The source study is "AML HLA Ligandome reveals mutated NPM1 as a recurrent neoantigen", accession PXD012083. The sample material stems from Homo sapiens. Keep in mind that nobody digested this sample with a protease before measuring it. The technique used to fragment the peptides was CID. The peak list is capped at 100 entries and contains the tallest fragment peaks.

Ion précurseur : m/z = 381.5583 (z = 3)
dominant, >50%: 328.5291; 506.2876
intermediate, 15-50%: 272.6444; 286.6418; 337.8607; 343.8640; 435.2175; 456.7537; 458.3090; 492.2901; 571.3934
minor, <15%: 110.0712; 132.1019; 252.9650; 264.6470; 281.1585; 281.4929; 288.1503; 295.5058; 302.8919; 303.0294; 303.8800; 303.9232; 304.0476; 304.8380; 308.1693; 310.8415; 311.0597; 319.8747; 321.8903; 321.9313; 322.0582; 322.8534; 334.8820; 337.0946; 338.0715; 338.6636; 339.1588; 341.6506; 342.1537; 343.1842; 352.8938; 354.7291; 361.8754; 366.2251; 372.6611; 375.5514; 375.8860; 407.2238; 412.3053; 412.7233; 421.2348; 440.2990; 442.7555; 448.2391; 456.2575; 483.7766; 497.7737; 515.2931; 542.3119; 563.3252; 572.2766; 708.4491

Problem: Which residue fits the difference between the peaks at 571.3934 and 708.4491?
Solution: Difference 137.0557, in line with histidine (H) (residue mass 137.0589).

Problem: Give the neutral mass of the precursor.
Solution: 1141.653 Da, the result of (m/z minus 1.00728) times 3.

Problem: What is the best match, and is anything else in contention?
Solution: RMFHIRAVI 99%

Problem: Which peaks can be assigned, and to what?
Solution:
imm H 110.0712
y1+ 132.1019
b4++ 286.6418
b2+ 288.1503
b5++ 343.1842
y6++ 354.7291
prec-H2O+++ 375.5514
prec-NH3+++ 375.8860
a3+ 407.2238
b6-NH3++ 412.7233
b6++ 421.2348
b3+ 435.2175
y4-H2O+ 440.2990
b7-NH3++ 448.2391
b7++ 456.7537
y4+ 458.3090
b8-NH3++ 497.7737
b8++ 506.2876
y5+ 571.3934
b4+ 572.2766
y6+ 708.4491

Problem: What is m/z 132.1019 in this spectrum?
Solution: You are looking at y1+ at m/z 132.1019, which corresponds to the last residue (I), charge 1+.

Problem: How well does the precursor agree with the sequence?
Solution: theoretical_mz=381.5587; error=-1.0 ppm.